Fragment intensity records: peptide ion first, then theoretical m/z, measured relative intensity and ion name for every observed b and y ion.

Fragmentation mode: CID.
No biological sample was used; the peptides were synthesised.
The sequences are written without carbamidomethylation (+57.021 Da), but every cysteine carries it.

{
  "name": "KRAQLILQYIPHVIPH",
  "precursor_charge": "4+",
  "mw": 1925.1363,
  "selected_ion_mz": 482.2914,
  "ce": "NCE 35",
  "peaks": [[143.105, 1, "b2^2"], [156.077, 70, "y1"], [162.105, 4, "b4^3"], [178.624, 3, "b3^2"], [199.799, 15, "b5^3"], [201.452, 4, "y5^3"], [233.145, 4, "y4^2"], [237.494, 8, "b6^3"], [253.130, 170, "y2"], [271.497, 1, "y7^3"], [275.189, 5, "b7^3"], [285.203, 94, "b2"], [299.195, 75, "b5^2"], [301.674, 75, "y5^2"], [317.875, 4, "b8^3"], [350.200, 439, "y6^2"], [355.737, 271, "b6^2"], [356.240, 156, "b3"], [366.214, 62, "y3"], [368.538, 26, "y9^3"], [372.229, 7, "b9^3"], [406.233, 259, "y10^3"], [406.742, 259, "y7^2"], [412.279, 99, "b7^2"], [442.275, 8, "b11^3"], [443.927, 35, "y11^3"], [465.282, 96, "y4"], [476.309, 12, "b8^2"], [481.622, 1, "y12^3"], [484.299, 10, "b4"], [487.961, 131, "b12^3"], [488.274, 131, "y8^2"], [520.984, 53, "b13^3"], [524.308, 8, "y13^3"], [547.987, 9, "y14^3"], [552.303, 280, "y9^2"], [557.840, 256, "b9^2"], [558.679, 327, "b14^3"], [597.383, 169, "b5"], [600.021, 93, "y15^3"], [602.341, 61, "y5"], [608.846, 1000, "y10^2"], [614.382, 223, "b10^2"], [662.909, 18, "b11^2"], [665.388, 90, "y11^2"], [699.394, 500, "y6"], [710.467, 156, "b6"], [721.930, 21, "y12^2"], [731.438, 48, "b12^2"], [780.972, 14, "b13^2"], [812.478, 43, "y7"], [821.477, 7, "y14^2"], [823.551, 35, "b7"], [837.514, 54, "b14^2"], [899.528, 1, "y15^2"], [951.610, 2, "b8"], [975.541, 83, "y8"], [1103.600, 2, "y9"], [1114.673, 3, "b9"], [1227.757, 1, "b10"]]
}

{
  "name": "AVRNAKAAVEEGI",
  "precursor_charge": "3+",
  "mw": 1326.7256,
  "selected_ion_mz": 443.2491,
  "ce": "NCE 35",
  "peaks": [[132.102, 29, "y1"], [164.111, 1, "b3^2"], [171.113, 11, "b2"], [189.123, 120, "y2"], [221.132, 1, "b4^2"], [318.166, 51, "y3"], [320.698, 15, "b6^2"], [327.214, 10, "b3"], [356.217, 15, "b7^2"], [391.735, 69, "b8^2"], [441.257, 1, "b4"], [441.269, 1, "b9^2"], [444.245, 1, "y9^2"], [447.209, 2, "y4"], [501.267, 2, "y10^2"], [505.791, 215, "b10^2"], [512.294, 33, "b5"], [546.277, 18, "y5"], [570.312, 537, "b11^2"], [579.317, 4, "y11^2"], [598.823, 1000, "b12^2"], [617.314, 1, "y6"], [640.389, 9, "b6"], [688.351, 4, "y7"], [711.426, 17, "b7"], [881.532, 1, "b9"]]
}

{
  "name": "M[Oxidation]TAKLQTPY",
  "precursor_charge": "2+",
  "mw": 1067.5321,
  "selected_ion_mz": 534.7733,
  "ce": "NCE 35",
  "peaks": [[182.081, 35, "y1"], [249.090, 61, "b2"], [279.134, 1000, "y2"], [281.157, 6, "b5^2"], [320.127, 26, "b3"], [345.186, 2, "b6^2"], [375.213, 1, "y6^2"], [380.182, 256, "y3"], [395.710, 9, "b7^2"], [444.236, 137, "b8^2"], [448.222, 24, "b4"], [461.256, 3, "y8^2"], [508.240, 40, "y4"], [561.307, 34, "b5"], [621.324, 24, "y5"], [689.365, 233, "b6"], [749.419, 57, "y6"], [790.413, 914, "b7"], [820.456, 68, "y7"], [887.466, 30, "b8"], [921.504, 6, "y8"]]
}

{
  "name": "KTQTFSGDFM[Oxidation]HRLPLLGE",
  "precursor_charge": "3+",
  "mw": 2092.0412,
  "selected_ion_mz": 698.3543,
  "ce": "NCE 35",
  "peaks": [[205.082, 39, "y2"], [230.132, 16, "b4^2"], [230.150, 16, "b2"], [303.666, 2, "b5^2"], [318.166, 53, "y3"], [347.182, 3, "b6^2"], [358.208, 15, "b3"], [399.248, 11, "y7^2"], [431.250, 13, "y4"], [433.206, 7, "b8^2"], [459.256, 14, "b4"], [467.777, 63, "y8^2"], [528.303, 281, "y5"], [541.295, 40, "y9^2"], [580.258, 46, "b10^2"], [606.325, 59, "b5"], [614.829, 352, "y10^2"], [641.387, 146, "y6"], [648.788, 319, "b11^2"], [672.342, 139, "y11^2"], [726.838, 171, "b12^2"], [744.369, 67, "y13^2"], [750.378, 13, "b7"], [783.380, 606, "b13^2"], [797.488, 99, "y7"], [817.903, 90, "y14^2"], [831.906, 68, "b14^2"], [865.405, 244, "b8"], [868.427, 152, "y15^2"], [888.448, 484, "b15^2"], [932.457, 188, "y16^2"], [934.547, 118, "y8"], [944.991, 594, "b16^2"], [973.501, 549, "b17^2"], [982.980, 1000, "y17^2"], [1012.473, 31, "b9"], [1081.582, 15, "y9"], [1159.509, 29, "b10"], [1228.651, 10, "y10"], [1343.678, 3, "y11"], [1400.699, 4, "y12"], [1452.669, 1, "b12"], [1487.731, 3, "y13"], [1634.800, 1, "y14"], [1662.806, 1, "b14"], [1735.847, 2, "y15"]]
}

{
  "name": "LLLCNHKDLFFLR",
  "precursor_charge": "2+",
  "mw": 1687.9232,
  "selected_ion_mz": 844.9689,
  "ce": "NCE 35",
  "peaks": [[288.203, 29, "y2"], [340.259, 31, "b3"], [376.200, 4, "b6^2"], [405.729, 5, "y6^2"], [435.271, 143, "y3"], [440.247, 11, "b7^2"], [500.290, 17, "b4"], [538.306, 54, "y8^2"], [554.303, 6, "b9^2"], [582.340, 216, "y4"], [595.327, 65, "y9^2"], [614.333, 20, "b5"], [627.837, 15, "b10^2"], [675.343, 401, "y10^2"], [695.424, 812, "y5"], [701.371, 32, "b11^2"], [731.885, 1000, "y11^2"], [751.392, 251, "b6"], [757.913, 36, "b12^2"], [788.427, 256, "y12^2"], [810.451, 596, "y6"], [879.487, 233, "b7"], [938.546, 445, "y7"], [994.514, 347, "b8"], [1075.605, 350, "y8"], [1107.598, 104, "b9"], [1189.648, 258, "y9"], [1254.666, 100, "b10"], [1349.678, 134, "y10"], [1401.735, 45, "b11"], [1462.762, 53, "y11"], [1514.819, 113, "b12"]]
}

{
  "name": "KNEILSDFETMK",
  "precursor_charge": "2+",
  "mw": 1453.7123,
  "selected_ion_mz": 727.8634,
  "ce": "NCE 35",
  "peaks": [[243.145, 53, "b2"], [278.153, 53, "y2"], [343.198, 9, "b6^2"], [372.188, 53, "b3"], [379.201, 159, "y3"], [429.189, 39, "y7^2"], [474.245, 11, "b8^2"], [485.272, 120, "b4"], [508.244, 54, "y4"], [542.273, 41, "y9^2"], [589.290, 69, "b10^2"], [598.356, 265, "b5"], [606.794, 26, "y10^2"], [654.811, 33, "b11^2"], [655.312, 655, "y5"], [663.816, 63, "y11^2"], [685.388, 107, "b6"], [770.339, 177, "y6"], [800.415, 393, "b7"], [857.371, 839, "y7"], [947.483, 45, "b8"], [970.455, 1000, "y8"], [1076.526, 187, "b9"], [1083.539, 451, "y9"], [1177.573, 146, "b10"], [1212.582, 348, "y10"], [1308.614, 219, "b11"], [1326.625, 990, "y11"]]
}

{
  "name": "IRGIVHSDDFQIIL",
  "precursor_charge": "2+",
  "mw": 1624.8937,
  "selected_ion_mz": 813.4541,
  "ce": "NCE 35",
  "peaks": [[245.186, 2, "y2"], [270.192, 3, "b2"], [327.214, 2, "b3"], [358.270, 13, "y3"], [382.232, 1, "b7^2"], [440.298, 15, "b4"], [486.329, 3, "y4"], [497.259, 13, "b9^2"], [539.366, 37, "b5"], [544.275, 1, "y9^2"], [570.793, 20, "b10^2"], [633.397, 7, "y5"], [634.823, 422, "b11^2"], [650.351, 1, "y11^2"], [676.425, 44, "b6"], [678.862, 6, "y12^2"], [691.365, 1000, "b12^2"], [747.907, 866, "b13^2"], [748.424, 866, "y6"], [756.912, 31, "y13^2"], [763.457, 19, "b7"], [863.451, 1, "y7"], [878.484, 23, "b8"], [950.483, 6, "y8"], [993.511, 41, "b9"], [1087.542, 30, "y9"], [1140.580, 23, "b10"], [1186.610, 11, "y10"], [1268.638, 30, "b11"], [1299.694, 1, "y11"], [1356.716, 5, "y12"], [1381.722, 20, "b12"], [1494.806, 1, "b13"], [1512.817, 1, "y13"]]
}

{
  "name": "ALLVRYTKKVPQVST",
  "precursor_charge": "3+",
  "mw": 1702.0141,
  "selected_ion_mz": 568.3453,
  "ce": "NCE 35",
  "peaks": [[185.128, 104, "b2"], [207.098, 71, "y2"], [277.195, 1, "b5^2"], [298.213, 45, "b3"], [306.166, 10, "y3"], [358.726, 6, "b6^2"], [397.281, 7, "b4"], [409.250, 15, "b7^2"], [434.225, 14, "y4"], [473.298, 15, "b8^2"], [494.295, 112, "y9^2"], [531.277, 138, "y5"], [537.345, 74, "b9^2"], [553.382, 42, "b5"], [575.827, 1, "y10^2"], [586.879, 354, "b10^2"], [630.346, 72, "y6"], [635.406, 67, "b11^2"], [653.878, 40, "y11^2"], [699.435, 508, "b12^2"], [703.412, 236, "y12^2"], [716.445, 16, "b6"], [748.969, 1000, "b13^2"], [758.441, 51, "y7"], [759.954, 1000, "y13^2"], [792.485, 700, "b14^2"], [816.496, 32, "y14^2"], [817.493, 44, "b7"], [886.536, 11, "y8"], [945.588, 61, "b8"], [987.583, 3, "y9"], [1073.683, 3, "b9"], [1150.647, 2, "y10"], [1172.751, 19, "b10"], [1269.804, 2, "b11"], [1306.748, 1, "y11"]]
}

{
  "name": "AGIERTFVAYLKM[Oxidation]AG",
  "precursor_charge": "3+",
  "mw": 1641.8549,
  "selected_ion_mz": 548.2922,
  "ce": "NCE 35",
  "peaks": [[242.150, 15, "b3"], [264.150, 2, "b5^2"], [268.149, 36, "y5^2"], [294.112, 61, "y3"], [349.681, 451, "y6^2"], [371.193, 15, "b4"], [385.199, 356, "y7^2"], [388.208, 111, "b7^2"], [422.207, 858, "y4"], [434.733, 133, "y8^2"], [437.743, 565, "b8^2"], [473.261, 1000, "b9^2"], [508.268, 71, "y9^2"], [527.294, 305, "b5"], [535.291, 655, "y5"], [554.793, 292, "b10^2"], [611.335, 532, "b11^2"], [628.341, 36, "b6"], [636.842, 75, "y11^2"], [675.382, 466, "b12^2"], [698.354, 997, "y6"], [701.363, 195, "y12^2"], [748.900, 938, "b13^2"], [757.905, 78, "y13^2"], [769.391, 685, "y7"], [775.410, 213, "b7"], [784.419, 382, "b14^2"], [786.416, 147, "y14^2"], [868.460, 105, "y8"], [874.478, 348, "b8"], [945.515, 323, "b9"], [1015.528, 2, "y9"], [1108.579, 90, "b10"], [1221.663, 21, "b11"], [1349.758, 28, "b12"]]
}

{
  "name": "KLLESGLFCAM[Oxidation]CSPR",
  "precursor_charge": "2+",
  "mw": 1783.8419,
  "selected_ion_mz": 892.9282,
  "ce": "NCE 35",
  "peaks": [[272.172, 60, "y2"], [355.270, 87, "b3"], [359.204, 124, "y3"], [371.229, 37, "b7^2"], [449.172, 28, "y7^2"], [484.313, 178, "b4"], [519.234, 170, "y4"], [522.707, 33, "y8^2"], [560.297, 9, "b10^2"], [571.345, 309, "b5"], [579.249, 40, "y9^2"], [607.759, 19, "y10^2"], [628.366, 113, "b6"], [651.275, 50, "y11^2"], [666.270, 232, "y5"], [715.797, 65, "y12^2"], [737.307, 333, "y6"], [741.451, 428, "b7"], [757.346, 20, "b13^2"], [772.339, 142, "y13^2"], [805.872, 80, "b14^2"], [828.881, 275, "y14^2"], [897.338, 87, "y7"], [1044.406, 880, "y8"], [1048.550, 155, "b9"], [1119.587, 167, "b10"], [1157.490, 228, "y9"], [1214.511, 1000, "y10"], [1266.622, 83, "b11"], [1301.544, 824, "y11"], [1426.653, 49, "b12"], [1430.586, 319, "y12"], [1513.685, 112, "b13"], [1543.670, 190, "y13"], [1610.738, 53, "b14"], [1656.754, 100, "y14"]]
}

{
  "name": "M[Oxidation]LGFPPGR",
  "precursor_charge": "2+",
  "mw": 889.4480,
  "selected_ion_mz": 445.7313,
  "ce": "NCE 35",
  "peaks": [[175.119, 57, "y1"], [232.140, 14, "y2"], [261.127, 306, "b2"], [287.161, 16, "y5^2"], [318.148, 149, "b3"], [329.193, 39, "y3"], [372.214, 21, "y7^2"], [426.246, 1000, "y4"], [465.217, 490, "b4"], [562.269, 23, "b5"], [573.314, 153, "y5"], [630.336, 478, "y6"], [659.322, 13, "b6"], [716.344, 18, "b7"], [743.420, 64, "y7"]]
}

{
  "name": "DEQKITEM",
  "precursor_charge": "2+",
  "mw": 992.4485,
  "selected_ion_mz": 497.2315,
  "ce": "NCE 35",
  "peaks": [[150.058, 187, "y1"], [245.077, 332, "b2"], [251.119, 1, "b4^2"], [279.101, 247, "y2"], [307.661, 1, "b5^2"], [311.167, 1, "y5^2"], [358.185, 12, "b6^2"], [373.135, 170, "b3"], [375.197, 101, "y6^2"], [380.149, 353, "y3"], [422.706, 199, "b7^2"], [439.718, 31, "y7^2"], [501.230, 33, "b4"], [614.314, 423, "b5"], [621.328, 379, "y5"], [715.362, 631, "b6"], [749.386, 666, "y6"], [844.405, 1000, "b7"], [878.429, 1, "y7"]]
}

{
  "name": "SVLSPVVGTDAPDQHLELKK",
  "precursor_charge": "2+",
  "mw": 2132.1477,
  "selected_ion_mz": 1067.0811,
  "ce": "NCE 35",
  "peaks": [[300.192, 7, "b3"], [387.224, 57, "b4"], [388.292, 62, "y3"], [484.277, 54, "b5"], [517.334, 34, "y4"], [583.345, 69, "b6"], [589.830, 34, "y10^2"], [630.419, 52, "y5"], [647.344, 4, "y11^2"], [682.413, 195, "b7"], [697.867, 43, "y12^2"], [726.378, 48, "y13^2"], [739.435, 60, "b8"], [752.376, 15, "b15^2"], [767.477, 152, "y6"], [775.912, 135, "y14^2"], [825.446, 59, "y15^2"], [840.483, 80, "b9"], [873.973, 610, "y16^2"], [895.536, 425, "y7"], [917.489, 402, "y17^2"], [955.509, 187, "b10"], [974.031, 297, "y18^2"], [994.028, 150, "b19^2"], [1010.563, 60, "y8"], [1023.565, 189, "y19^2"], [1026.547, 161, "b11"], [1107.616, 623, "y9"], [1178.653, 1000, "y10"], [1238.626, 165, "b13"], [1293.680, 212, "y11"], [1366.685, 34, "b14"], [1394.727, 198, "y12"], [1451.749, 785, "y13"], [1503.744, 59, "b15"], [1550.817, 365, "y14"], [1616.828, 78, "b16"], [1649.886, 76, "y15"], [1745.870, 107, "b17"], [1746.938, 247, "y16"], [1833.970, 32, "y17"], [1858.954, 41, "b18"], [1987.049, 12, "b19"]]
}